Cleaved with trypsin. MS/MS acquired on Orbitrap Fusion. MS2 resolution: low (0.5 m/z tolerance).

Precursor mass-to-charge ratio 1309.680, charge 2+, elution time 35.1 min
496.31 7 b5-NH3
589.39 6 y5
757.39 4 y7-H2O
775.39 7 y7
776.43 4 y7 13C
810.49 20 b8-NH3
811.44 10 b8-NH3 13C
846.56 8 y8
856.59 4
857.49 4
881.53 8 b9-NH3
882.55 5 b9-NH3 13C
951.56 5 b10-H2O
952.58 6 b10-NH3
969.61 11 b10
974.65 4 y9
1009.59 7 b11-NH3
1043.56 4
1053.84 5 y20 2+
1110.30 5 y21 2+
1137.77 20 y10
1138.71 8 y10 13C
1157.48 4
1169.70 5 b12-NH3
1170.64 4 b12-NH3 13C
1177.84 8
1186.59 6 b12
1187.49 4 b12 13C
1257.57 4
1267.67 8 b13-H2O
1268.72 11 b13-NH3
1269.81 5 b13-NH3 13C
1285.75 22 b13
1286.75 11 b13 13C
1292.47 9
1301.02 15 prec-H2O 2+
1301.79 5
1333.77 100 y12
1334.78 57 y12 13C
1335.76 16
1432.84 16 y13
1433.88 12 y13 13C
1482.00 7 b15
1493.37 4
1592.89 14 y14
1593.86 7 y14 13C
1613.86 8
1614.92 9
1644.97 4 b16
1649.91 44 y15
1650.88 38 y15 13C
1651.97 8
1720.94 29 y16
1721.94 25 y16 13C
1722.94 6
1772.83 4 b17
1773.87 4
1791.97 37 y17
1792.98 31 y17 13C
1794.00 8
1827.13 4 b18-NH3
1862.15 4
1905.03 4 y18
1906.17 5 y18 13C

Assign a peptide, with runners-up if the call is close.
QSLAISNIAAGC(cam)VPVYQASVEAIEK
Conf.: near certain, 99%

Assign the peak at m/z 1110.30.
The identity of the m/z 1110.30 peak is y21 2+: the last 21 residues (ISNIAAGCVPVYQASVEAIEK), charge 2+.

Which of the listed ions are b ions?
b10, b12, b13, b15, b16 and b17.

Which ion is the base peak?
m/z 1333.77 is y12: the last 12 residues (PVYQASVEAIEK), charge 1+.

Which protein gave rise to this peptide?
Phosphomethylpyrimidine synthase (B2M23_05585, A0AAC9QSP2), residues 109 to 133 (other genes whose proteins hold it: 1).